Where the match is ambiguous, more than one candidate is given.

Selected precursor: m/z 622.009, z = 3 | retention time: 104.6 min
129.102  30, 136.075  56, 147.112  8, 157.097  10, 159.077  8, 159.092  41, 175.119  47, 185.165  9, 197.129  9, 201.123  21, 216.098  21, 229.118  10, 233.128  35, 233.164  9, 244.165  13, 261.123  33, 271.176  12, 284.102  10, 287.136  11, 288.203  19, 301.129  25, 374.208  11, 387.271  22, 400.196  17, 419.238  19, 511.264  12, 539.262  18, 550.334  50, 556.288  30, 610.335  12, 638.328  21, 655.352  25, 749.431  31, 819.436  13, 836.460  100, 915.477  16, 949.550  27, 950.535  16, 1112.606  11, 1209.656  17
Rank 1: VGVWNVPYISQAYVIR - almost certain
Modified residues: none | Chemical formula: C89H134N22O22 | Theoretical neutral mass: 1863.0043 Da | Explained intensity: 86% | Cleavages seen: 11 of 15 | Protein's organism: Homo sapiens | Residues whose order the peaks leave open: V1-G2, V3-N5, Q11-A12
Interpreted peaks:
129.102  30 (a2), 136.075  56 (Imm-Y), 147.112  8 (none), 157.097  10 (b2), 159.077  8 (none), 159.092  41 (Imm-W), 175.119  47 (y1), 185.165  9 (none), 197.129  9 (VP internal), 201.123  21 (IS internal), 216.098  21 (SQ internal), 229.118  10 (none), 233.128  35 (PY-CO internal), 233.164  9 (none), 244.165  13 (none), 261.123  33 (PY internal), 271.176  12 (y2-NH3), 284.102  10 (none), 287.136  11 (SQA internal), 288.203  19 (y2), 301.129  25 (WN internal), 374.208  11 (PYI internal), 387.271  22 (y3), 400.196  17 (VWN internal), 419.238  19 (none), 511.264  12 (none), 539.262  18 (b5-NH3), 550.334  50 (y4), 556.288  30 (b5), 610.335  12 (none), 638.328  21 (b6-NH3), 655.352  25 (b6), 749.431  31 (y6), 819.436  13 (y7-NH3), 836.460  100 (y7), 915.477  16 (b8), 949.550  27 (y8), 950.535  16 (none), 1112.606  11 (y9), 1209.656  17 (y10)

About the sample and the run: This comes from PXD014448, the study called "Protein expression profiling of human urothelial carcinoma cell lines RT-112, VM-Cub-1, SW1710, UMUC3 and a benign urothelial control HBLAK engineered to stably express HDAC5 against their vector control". The sample was prepared from Homo sapiens. Protease used: trypsin. Fragment spectra were generated by HCD and measured on Q Exactive.